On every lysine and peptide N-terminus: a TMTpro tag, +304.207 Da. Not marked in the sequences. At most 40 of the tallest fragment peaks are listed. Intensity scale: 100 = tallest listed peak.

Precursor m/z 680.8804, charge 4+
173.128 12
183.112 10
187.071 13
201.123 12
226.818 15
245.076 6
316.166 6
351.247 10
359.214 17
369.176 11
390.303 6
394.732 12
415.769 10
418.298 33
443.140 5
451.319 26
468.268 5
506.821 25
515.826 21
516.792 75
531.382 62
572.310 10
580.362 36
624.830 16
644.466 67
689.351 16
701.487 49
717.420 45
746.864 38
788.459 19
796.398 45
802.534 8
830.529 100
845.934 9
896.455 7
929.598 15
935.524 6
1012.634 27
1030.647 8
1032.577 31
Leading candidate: ILIGEVTVVDESEPFAHEK
Confidence: 0.99
Formula: C111[13C]14H200N24[15N]4O38
Theoretical neutral mass: 2719.4929 Da
Mass error: -0.2 ppm
Intensity explained: 90%
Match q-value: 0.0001
Fragment assignments: 173.128 int VT-28; 183.112 int VT-18; 187.071 int GE; 201.123 int VT; 245.076 int DE; 316.166 int PFA; 359.214 y3(2+); 390.303 a1; 394.732 y4(2+); 418.298 b1; 451.319 y1; 468.268 y5(2+); 516.792 y6(2+); 531.382 b2; 572.310 y7-18(2+); 580.362 y2; 624.830 y8(2+); 644.466 b3; 689.351 y9(2+); 701.487 b4; 717.420 y3; 746.864 y10(2+); 788.459 y4; 796.398 y11(2+); 802.534 a5; 830.529 b5; 845.934 y12(2+); 896.455 y13(2+); 929.598 b6; 935.524 y5; 1012.634 b7-18; 1030.647 b7; 1032.577 y6

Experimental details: The proteins had been digested by trypsin. Data were collected on Orbitrap Fusion Lumos.